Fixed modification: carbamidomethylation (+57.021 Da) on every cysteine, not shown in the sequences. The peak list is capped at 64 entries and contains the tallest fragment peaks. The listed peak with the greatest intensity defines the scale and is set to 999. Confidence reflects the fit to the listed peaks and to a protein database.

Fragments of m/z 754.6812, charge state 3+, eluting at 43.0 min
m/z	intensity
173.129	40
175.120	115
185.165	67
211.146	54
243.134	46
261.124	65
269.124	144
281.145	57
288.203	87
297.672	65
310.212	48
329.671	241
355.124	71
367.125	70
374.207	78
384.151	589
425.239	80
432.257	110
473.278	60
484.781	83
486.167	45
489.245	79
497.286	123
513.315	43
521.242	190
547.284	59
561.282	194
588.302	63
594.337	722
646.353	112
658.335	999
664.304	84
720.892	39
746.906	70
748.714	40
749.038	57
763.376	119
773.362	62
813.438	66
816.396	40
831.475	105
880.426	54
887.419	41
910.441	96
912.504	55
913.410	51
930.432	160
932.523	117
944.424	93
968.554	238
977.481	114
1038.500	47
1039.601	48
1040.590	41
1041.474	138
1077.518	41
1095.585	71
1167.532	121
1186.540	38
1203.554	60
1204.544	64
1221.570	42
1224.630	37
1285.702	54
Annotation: y1 = 175.12; internal PL = 211.15; b2 = 261.12; internal PGN = 269.12; y5++ = 281.15; y6-CH4SO++ = 297.67; internal PLV = 310.21; y6++ = 329.67; b3 = 374.21; internal PGND = 384.15; internal PLVD = 425.24; b4 = 473.28; y10-CH4SO++ = 489.25; y5-CH4SO = 497.29; y10++ = 521.24; y5 = 561.28; b5 = 588.30; y6-CH4SO = 594.34; y6 = 658.34; y7 = 773.36; b8 = 816.40; y9-CH4SO = 880.43; y8 = 887.42; b9-NH3 = 913.41; b9 = 930.43; y9 = 944.42; y10-CH4SO = 977.48; y10 = 1041.47; b10 = 1077.52; y12-H2O = 1167.53; b12-H2O = 1203.55; b12-NH3 = 1204.54; b12 = 1221.57
Match: YPLVDGNGNFGSPGNDPPAAM[Oxidation]R
Estimated confidence: firm, 99%
Mass error: +2.0 ppm; Share of listed intensity explained: 69%; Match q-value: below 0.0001; Neutral mass: 2261.022 Da; Stretches of unproven order: Y1-P2, G6-G8, G11-S12, P18-M21

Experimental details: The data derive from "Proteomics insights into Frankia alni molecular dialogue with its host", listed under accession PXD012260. Sampled organism(s): Frankia alni ACN14a. The digesting enzyme was trypsin. Note that the instrument was Q Exactive.